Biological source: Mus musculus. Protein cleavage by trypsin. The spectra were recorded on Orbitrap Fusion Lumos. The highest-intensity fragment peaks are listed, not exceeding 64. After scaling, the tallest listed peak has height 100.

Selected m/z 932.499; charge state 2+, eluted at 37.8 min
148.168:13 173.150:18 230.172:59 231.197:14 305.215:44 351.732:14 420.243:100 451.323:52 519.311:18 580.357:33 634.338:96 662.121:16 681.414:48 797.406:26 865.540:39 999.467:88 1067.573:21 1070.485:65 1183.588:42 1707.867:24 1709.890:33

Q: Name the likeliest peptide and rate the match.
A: [+304.2071]-DVDYSDALTEK[+304.2071]
Probability: 0.99

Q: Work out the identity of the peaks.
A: 451.323 y1, 580.357 y2, 681.414 y3, 865.540 y5, 420.243 b1, 519.311 b2, 634.338 b3, 797.406 b4, 999.467 b6, 1070.485 b7, 1183.588 b8, 305.215 whole tag

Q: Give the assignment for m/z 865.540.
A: The peak at m/z 865.540 is assigned to y5, which represents the last 5 residues (ALTEK), charge 1+.

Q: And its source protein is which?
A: SWI/SNF-related matrix-associated actin-dependent regulator of chromatin subfamily A member 2 (Smarca2, Q6DIC0), residues 1318 to 1328.

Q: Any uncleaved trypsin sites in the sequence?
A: No missed sites.